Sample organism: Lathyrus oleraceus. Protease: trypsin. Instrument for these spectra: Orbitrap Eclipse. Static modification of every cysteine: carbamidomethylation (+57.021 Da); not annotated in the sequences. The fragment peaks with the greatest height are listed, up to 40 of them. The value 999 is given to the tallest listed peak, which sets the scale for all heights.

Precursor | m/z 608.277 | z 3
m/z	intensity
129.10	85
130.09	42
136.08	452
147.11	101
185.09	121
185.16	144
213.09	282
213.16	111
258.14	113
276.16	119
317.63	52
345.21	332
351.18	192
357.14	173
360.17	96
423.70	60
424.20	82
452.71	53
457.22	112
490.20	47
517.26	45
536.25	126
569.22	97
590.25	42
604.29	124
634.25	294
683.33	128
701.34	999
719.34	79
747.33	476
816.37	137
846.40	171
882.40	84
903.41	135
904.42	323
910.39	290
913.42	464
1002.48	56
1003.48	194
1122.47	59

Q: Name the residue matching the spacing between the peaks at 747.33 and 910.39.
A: The distance between the peaks is 163.06, which fits the residue mass of tyrosine (Y), 163.06.

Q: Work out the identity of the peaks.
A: {"y_1": 147.11, "y_3": 345.21, "y_5": 517.26, "y_6": 604.29, "y_7": 701.34, "y_7 2+": 351.18, "y_8": 816.37, "y_9": 913.42, "y_9 2+": 457.22, "b_2": 258.14, "b_5": 634.25, "b_5 2+": 317.63, "b_6": 747.33, "b_7": 910.39, "b_9": 1122.47, "y_1-H2O": 129.10, "y_1-NH3": 130.09, "y_7-H2O": 683.33, "b_7-CH4SO": 846.40, "a_6": 719.34, "a_7": 882.40, "int(PS)": 185.09, "int(PD)": 213.09, "int(DPSG)": 357.14, "int(NM(ox)DI)": 490.20, "int(PDPSGD)": 569.22, "Imm-Y": 136.08}

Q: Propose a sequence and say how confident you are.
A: KENM(ox)DIYPDPSGDPTK
Match confidence: confident

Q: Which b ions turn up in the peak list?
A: b2, b5, b6, b7 and b9.

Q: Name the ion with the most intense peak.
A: Identity of m/z 701.34: y_7 - the last 7 residues (PSGDPTK), charge 1+.